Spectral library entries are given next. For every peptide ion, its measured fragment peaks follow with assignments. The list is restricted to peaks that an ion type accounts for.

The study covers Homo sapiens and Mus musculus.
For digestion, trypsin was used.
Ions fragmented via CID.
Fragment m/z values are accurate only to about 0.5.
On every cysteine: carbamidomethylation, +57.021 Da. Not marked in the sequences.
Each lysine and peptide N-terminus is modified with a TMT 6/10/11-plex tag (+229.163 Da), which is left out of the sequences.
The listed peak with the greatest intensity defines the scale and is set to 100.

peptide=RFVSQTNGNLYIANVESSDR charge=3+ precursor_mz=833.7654
[
593.37, 12.7 <y5>
617.22, 80.1 <b9 2+>
673.94, 94.7 <b10 2+>
755.83, 93.4 <b11 2+>
806.19, 39.6 <y7>
811.90, 46.9 <b12 2+>
847.81, 34.4 <b13 2+>
877.38, 100.0 <y8>
904.52, 45.0 <b14 2+>
984.46, 36.9 <y18 2+>
990.47, 76.5 <y9>
991.50, 9.9 <y9 isotope>
1062.63, 19.8 <b7>
1153.39, 58.8 <y10>
1154.45, 39.3 <y10 isotope>
1163.13, 50.4 <b19 2+>
]
Confidence: 99%

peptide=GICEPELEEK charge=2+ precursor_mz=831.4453
[
376.25, 29.2 <y1>
400.36, 13.5 <b2>
505.18, 35.5 <y2>
560.38, 13.1 <b3>
634.36, 15.3 <y3>
661.32, 32.3 <a4>
689.20, 71.1 <b4>
747.42, 21.7 <y4>
786.54, 12.1 <b5>
915.42, 24.7 <b6>
916.26, 13.3 <b6 isotope>
973.68, 100.0 <y6>
1028.54, 16.7 <b7>
]
Confidence: 99%

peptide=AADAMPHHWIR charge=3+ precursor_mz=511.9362
[
175.06, 9.9 <y1>
288.19, 4.7 <y2>
306.20, 8.5 <y4 2+>
372.26, 3.6 <b2>
374.82, 11.0 <y5 2+>
423.31, 91.5 <y6 2+>
462.29, 17.8 <b7 2+>
474.15, 22.1 <y3>
475.19, 5.5 <y3 isotope>
487.13, 94.9 <b3>
524.38, 86.9 <y8 2+>
530.79, 12.7 <b8 2+>
558.23, 31.5 <b4>
559.28, 3.7 <b4 isotope>
611.28, 49.2 <y4>
612.40, 10.1 <y4 isotope>
624.15, 15.0 <b9 2+>
680.58, 30.5 <b10 2+>
689.49, 100.0 <b5>
748.32, 11.3 <y5>
749.48, 4.1 <y5 isotope>
923.31, 6.8 <b7>
924.39, 2.7 <b7 isotope>
]
Confidence: 99%